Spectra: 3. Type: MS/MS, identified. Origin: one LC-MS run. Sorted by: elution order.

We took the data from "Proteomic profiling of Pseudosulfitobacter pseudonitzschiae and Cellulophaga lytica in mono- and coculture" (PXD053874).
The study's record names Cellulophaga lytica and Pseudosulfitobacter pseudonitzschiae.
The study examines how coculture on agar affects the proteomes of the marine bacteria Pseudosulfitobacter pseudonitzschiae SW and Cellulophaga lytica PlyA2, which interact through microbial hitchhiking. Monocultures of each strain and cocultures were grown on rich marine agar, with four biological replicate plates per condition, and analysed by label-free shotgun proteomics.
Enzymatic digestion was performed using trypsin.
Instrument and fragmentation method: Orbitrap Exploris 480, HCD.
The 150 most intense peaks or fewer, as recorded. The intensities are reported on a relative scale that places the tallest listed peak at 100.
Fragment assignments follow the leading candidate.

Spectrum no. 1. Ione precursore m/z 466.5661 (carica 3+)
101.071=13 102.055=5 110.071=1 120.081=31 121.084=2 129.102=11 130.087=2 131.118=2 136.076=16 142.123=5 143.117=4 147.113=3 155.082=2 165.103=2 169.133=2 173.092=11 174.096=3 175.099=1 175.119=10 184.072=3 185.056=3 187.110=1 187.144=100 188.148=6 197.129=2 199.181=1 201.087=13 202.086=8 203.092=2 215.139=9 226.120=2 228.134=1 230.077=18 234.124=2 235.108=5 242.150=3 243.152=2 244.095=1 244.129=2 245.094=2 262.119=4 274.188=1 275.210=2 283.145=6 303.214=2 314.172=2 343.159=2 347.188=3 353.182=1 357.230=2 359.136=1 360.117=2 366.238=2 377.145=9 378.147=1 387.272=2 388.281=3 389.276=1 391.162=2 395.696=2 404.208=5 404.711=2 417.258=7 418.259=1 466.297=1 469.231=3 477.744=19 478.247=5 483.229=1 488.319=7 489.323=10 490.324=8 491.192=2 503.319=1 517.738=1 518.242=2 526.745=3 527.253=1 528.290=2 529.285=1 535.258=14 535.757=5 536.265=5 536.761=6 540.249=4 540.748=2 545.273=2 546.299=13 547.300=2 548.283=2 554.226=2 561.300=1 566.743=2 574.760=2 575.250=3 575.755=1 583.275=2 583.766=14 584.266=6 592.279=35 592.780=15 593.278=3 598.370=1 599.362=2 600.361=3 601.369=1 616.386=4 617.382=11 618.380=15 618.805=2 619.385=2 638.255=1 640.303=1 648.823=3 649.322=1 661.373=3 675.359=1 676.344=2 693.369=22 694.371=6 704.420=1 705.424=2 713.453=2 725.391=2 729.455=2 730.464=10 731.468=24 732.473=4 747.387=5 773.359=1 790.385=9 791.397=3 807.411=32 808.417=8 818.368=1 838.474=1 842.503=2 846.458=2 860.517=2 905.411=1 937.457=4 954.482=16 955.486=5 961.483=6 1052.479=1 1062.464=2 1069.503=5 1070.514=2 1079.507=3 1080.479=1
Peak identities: [(175.119, "y1 +R"), (303.214, "y2 +K"), (417.258, "y3 +N"), (546.299, "y4 +E"), (693.369, "y5 +F"), (347.188, "y5++"), (807.411, "y6 +N"), (404.208, "y6++"), (954.482, "y7 +F"), (477.744, "y7++"), (1069.503, "y8 +D"), (535.258, "y8++"), (592.279, "y9++ +N"), (648.823, "y10++ +I"), (215.139, "b2 +TI"), (528.290, "y4-H2O"), (675.359, "y5-H2O"), (676.344, "y5-NH3"), (790.385, "y6-NH3"), (395.696, "y6-NH3++"), (937.457, "y7-NH3"), (469.231, "y7-NH3++"), (1052.479, "y8-NH3"), (526.745, "y8-NH3++"), (583.275, "y9-H2O++"), (583.766, "y9-NH3++"), (640.303, "y10-NH3++"), (197.129, "b2-H2O"), (187.144, "a2"), (228.134, "int. IN"), (230.077, "int. ND"), (234.124, "int. FN-CO"), (244.095, "int. EN"), (262.119, "int. FN"), (343.159, "int. IND"), (377.145, "int. NDF"), (391.162, "int. NFE"), (491.192, "int. NDFN"), (102.055, "imm. E"), (120.081, "imm. F"), (121.084, "imm. F 13C"), (188.148, "a2 13C"), (378.147, "int. NDF 13C"), (404.711, "y6++ 13C"), (418.259, "y3 13C"), (478.247, "y7++ 13C"), (535.757, "y8++ 13C"), (547.300, "y4 13C"), (584.266, "y9-NH3++ 13C"), (592.780, "y9++ 13C"), (593.278, "y9++ 13C2"), (649.322, "y10++ 13C"), (694.371, "y5 13C"), (808.417, "y6 13C"), (955.486, "y7 13C"), (1070.514, "y8 13C")]
Putative peptide: TINDFNFENKR
Match probability: 99%
Backbone bonds with an ion: 10 of 10
Order not fixed by the main ion series: none
Probably co-isolated: YFQDVEDDIKK, 3+, precursor 467.23. Ions: y1 147.113, y2 275.210, y4 503.319, b4 554.226, y6 747.387, y7 846.458, y8 961.483

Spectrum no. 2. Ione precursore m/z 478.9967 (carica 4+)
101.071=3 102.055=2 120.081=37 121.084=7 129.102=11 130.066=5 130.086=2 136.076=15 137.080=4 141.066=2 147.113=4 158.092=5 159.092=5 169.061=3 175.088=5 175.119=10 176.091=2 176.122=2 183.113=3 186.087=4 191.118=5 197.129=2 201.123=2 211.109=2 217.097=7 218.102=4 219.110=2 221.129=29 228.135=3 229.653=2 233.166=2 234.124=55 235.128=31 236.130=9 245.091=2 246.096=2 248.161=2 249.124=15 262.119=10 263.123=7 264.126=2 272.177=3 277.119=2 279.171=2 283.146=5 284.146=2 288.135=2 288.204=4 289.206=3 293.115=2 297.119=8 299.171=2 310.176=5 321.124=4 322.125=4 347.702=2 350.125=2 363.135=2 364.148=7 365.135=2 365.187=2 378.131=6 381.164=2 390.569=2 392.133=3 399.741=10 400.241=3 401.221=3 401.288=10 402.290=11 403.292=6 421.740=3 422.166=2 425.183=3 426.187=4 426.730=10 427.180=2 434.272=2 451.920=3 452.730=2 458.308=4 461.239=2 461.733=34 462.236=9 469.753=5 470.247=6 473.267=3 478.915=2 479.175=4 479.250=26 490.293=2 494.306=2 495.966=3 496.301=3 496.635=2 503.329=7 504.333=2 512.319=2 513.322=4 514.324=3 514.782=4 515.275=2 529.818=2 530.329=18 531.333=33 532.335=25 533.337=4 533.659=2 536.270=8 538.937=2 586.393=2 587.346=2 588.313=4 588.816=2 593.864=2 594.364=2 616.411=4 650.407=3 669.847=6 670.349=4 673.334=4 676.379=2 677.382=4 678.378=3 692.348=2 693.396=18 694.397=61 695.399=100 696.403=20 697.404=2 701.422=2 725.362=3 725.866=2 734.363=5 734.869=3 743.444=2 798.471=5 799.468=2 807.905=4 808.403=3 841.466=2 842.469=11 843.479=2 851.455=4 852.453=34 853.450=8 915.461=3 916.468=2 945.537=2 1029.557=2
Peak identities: [(147.113, "y1 +K"), (310.176, "y2 +Y"), (536.270, "y4 +PE"), (673.334, "y5 +H"), (401.221, "y6++ +K"), (915.461, "y7 +N"), (514.782, "y8++ +L"), (588.313, "y9++ +F"), (669.847, "y10++ +Y"), (734.363, "y11++ +E"), (807.905, "y12++ +F"), (538.937, "y12+++"), (228.135, "b2 +LN"), (299.171, "b3 +A"), (129.102, "y1-H2O"), (130.086, "y1-NH3"), (725.362, "y11-H2O++"), (211.109, "b2-NH3"), (102.055, "imm. E"), (120.081, "imm. F"), (136.076, "imm. Y"), (121.084, "imm. F 13C"), (137.080, "imm. Y 13C"), (588.816, "y9++ 13C"), (670.349, "y10++ 13C"), (725.866, "y11-H2O++ 13C"), (734.869, "y11++ 13C"), (808.403, "y12++ 13C"), (916.468, "y7 13C")]
Putative peptide: LNAFEYFLNKHPEYK
Match probability: 90%
Backbone bonds with an ion: 12 of 14
Order not fixed by the main ion series: L1-N2, P12-E13
Probably co-isolated: NFYELLR, 2+, precursor 477.76. Ions: y1 175.119, b2 262.119, y2 288.204, y3 401.288, b3 425.183, y4 530.329, y5 693.396

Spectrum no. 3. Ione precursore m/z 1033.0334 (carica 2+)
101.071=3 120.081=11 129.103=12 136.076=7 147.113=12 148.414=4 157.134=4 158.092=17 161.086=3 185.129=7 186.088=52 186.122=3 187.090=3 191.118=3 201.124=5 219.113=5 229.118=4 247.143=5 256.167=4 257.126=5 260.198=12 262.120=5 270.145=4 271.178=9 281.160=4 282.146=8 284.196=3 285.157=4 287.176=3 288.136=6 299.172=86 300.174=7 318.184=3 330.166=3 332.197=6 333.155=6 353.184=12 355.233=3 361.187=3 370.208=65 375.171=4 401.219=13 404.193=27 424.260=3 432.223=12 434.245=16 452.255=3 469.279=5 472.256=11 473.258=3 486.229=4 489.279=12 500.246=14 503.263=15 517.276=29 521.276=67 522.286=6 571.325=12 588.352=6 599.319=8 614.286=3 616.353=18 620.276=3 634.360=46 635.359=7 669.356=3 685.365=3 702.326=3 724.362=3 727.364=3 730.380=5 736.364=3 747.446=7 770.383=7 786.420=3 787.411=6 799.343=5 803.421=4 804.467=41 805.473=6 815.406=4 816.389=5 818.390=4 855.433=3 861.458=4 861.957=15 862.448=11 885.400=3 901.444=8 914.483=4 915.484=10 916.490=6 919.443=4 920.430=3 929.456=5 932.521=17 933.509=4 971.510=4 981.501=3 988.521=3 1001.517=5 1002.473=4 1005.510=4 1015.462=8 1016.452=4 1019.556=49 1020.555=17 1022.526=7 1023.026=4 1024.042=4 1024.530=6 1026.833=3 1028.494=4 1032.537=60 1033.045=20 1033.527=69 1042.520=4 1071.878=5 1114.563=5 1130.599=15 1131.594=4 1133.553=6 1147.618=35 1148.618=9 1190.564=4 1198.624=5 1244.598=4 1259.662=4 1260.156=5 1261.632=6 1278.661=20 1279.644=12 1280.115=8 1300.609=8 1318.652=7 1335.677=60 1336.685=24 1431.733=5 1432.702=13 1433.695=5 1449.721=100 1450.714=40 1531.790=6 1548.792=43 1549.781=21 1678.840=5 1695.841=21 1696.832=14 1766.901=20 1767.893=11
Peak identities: [(147.113, "y1 +K"), (260.198, "y2 +L"), (434.245, "y3 +C[+71.0371]"), (521.276, "y4 +S"), (634.360, "y5 +I"), (747.446, "y6 +I"), (804.467, "y7 +G"), (932.521, "y8 +Q"), (1019.556, "y9 +S"), (1147.618, "y10 +Q"), (1278.661, "y11 +M"), (1335.677, "y12 +G"), (1449.721, "y13 +N"), (1548.792, "y14 +V"), (1695.841, "y15 +F"), (1766.901, "y16 +A"), (186.088, "b2 +NA"), (299.172, "b3 +I"), (370.208, "b4 +A"), (517.276, "b5 +F"), (616.353, "b6 +V"), (787.411, "b8 +NG"), (1133.553, "b11 +MQS"), (129.103, "y1-H2O"), (503.263, "y4-H2O"), (1130.599, "y10-NH3"), (1261.632, "y11-NH3"), (1318.652, "y12-NH3"), (1432.702, "y13-NH3"), (1678.840, "y15-NH3"), (281.160, "b3-H2O"), (282.146, "b3-NH3"), (353.184, "b4-NH3"), (500.246, "b5-NH3"), (599.319, "b6-NH3"), (770.383, "b8-NH3"), (1028.494, "b10-H2O"), (1300.609, "b13-H2O"), (158.092, "a2"), (271.178, "a3"), (588.352, "a6"), (1024.530, "precursor-NH3++"), (157.134, "int. AI-CO"), (185.129, "int. AI"), (191.118, "int. AF-CO"), (201.124, "int. IS"), (219.113, "int. AF"), (247.143, "int. FV"), (256.167, "int. AIA"), (284.196, "int. GII"), (288.136, "int. C[+71.0371]L"), (318.184, "int. AFV"), (332.197, "int. IAF"), (361.187, "int. FVN"), (375.171, "int. ISC[+71.0371]"), (432.223, "int. AFVN"), (101.071, "imm. Q"), (120.081, "imm. F"), (187.090, "b2 13C"), (300.174, "b3 13C"), (635.359, "y5 13C"), (805.473, "y7 13C"), (1020.555, "y9 13C"), (1131.594, "y10-NH3 13C"), (1148.618, "y10 13C"), (1336.685, "y12 13C"), (1433.695, "y13-NH3 13C"), (1450.714, "y13 13C"), (1696.832, "y15 13C"), (1767.893, "y16 13C")]
Putative peptide: NAIAFVNGMQSQGIISC[+71.0371]LK
Match probability: 90%